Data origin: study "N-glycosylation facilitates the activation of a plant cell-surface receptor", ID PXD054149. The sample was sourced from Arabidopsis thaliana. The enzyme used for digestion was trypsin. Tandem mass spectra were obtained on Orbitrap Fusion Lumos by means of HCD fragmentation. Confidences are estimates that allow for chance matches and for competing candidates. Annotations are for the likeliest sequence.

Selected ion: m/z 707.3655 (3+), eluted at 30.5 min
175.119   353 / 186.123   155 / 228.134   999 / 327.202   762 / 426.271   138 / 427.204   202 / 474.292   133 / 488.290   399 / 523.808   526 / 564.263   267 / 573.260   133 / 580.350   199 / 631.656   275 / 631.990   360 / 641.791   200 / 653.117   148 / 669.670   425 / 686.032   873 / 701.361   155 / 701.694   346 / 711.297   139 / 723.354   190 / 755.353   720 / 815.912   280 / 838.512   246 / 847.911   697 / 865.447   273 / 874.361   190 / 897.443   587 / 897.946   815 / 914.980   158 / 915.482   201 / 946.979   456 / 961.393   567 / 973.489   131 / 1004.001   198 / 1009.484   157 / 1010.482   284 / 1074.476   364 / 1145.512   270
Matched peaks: 175.12 y1 +R, 427.20 y3 +HD, 564.26 y4 +H, 711.30 y5 +M(ox), 874.36 y6 +Y, 961.39 y7 +S, 1074.48 y8 +L, 1145.51 y9 +A, 573.26 y9++, 641.79 y10++ +H, 755.35 y13++ +GVA, 847.91 y14++ +K(cam), 897.44 y15++ +V, 946.98 y16++ +V, 631.66 y16+++, 1004.00 y17++ +N, 669.67 y17+++, 228.13 b2 +IN, 327.20 b3 +V, 426.27 b4 +V, 838.51 b8, 488.29 b9++ +H, 523.81 b10++ +A, 580.35 b11++ +L, 973.49 b17++, 1010.48 y8-CH4SO, 723.35 y13-CH4SO++, 815.91 y14-CH4SO++, 865.45 y15-CH4SO++, 914.98 y16-CH4SO++, 686.03 prec-CH4SO+++, 701.36 prec-H2O+++, 701.69 prec-NH3+++, 631.99 y16+++ isotope, 897.95 y15++ isotope, 915.48 y16-CH4SO++ isotope
Match: INVVK(cam)GVAHALSYM(ox)HHDR - medium, 75% or anything else - very low, 25%
Observed mass: 2119.075 Da